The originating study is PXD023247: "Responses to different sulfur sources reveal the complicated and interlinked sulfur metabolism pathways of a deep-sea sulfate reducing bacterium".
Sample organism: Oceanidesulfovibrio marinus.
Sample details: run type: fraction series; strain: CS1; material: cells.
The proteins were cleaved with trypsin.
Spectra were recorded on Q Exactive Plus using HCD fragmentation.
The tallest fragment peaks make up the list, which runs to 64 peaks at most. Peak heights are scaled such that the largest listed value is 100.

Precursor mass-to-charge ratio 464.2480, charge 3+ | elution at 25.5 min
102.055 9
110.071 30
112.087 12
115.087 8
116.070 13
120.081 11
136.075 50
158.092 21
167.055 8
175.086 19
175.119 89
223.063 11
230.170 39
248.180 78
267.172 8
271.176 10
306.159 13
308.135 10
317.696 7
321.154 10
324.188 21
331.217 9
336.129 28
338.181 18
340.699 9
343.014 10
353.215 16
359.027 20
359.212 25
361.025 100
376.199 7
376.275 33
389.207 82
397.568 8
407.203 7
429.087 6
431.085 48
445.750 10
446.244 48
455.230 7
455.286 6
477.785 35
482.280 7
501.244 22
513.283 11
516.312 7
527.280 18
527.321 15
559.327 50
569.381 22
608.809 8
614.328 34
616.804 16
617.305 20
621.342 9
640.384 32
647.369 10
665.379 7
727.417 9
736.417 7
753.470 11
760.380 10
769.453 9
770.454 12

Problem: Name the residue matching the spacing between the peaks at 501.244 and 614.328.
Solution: With a residue mass of 113.084, leucine or isoleucine (L/I) matches the gap of 113.084.

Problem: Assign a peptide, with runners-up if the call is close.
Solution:
1. (tmt)-FREDLYYR [firm, 99%]

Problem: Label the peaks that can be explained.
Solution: y1 = 175.119; y2 = 338.181; y3 = 501.244; y4 = 614.328; b2^2 = 267.172; b4^2 = 389.207; b5^2 = 445.750; b6^2 = 527.280; b7^2 = 608.809; y1-NH3 = 158.092; y2-NH3 = 321.154; b2-NH3 = 516.312; b4-NH3 = 760.380; imm E = 102.055; imm R-NH3 = 112.087; imm F = 120.081; imm Y = 136.075; tag ion = 230.170

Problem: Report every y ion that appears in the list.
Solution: y1, y2, y3 and y4.

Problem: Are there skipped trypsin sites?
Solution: Cleavage was missed after R2, for a total of 1.

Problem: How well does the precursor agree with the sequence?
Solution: Referenced to the computed m/z of 464.2487, the error is -1.6 ppm.

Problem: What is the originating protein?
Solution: GAF domain-containing protein (DQK91_10970, A0A6P1ZGG7), residues 366 to 373; it is shared, with other genes numbering 13.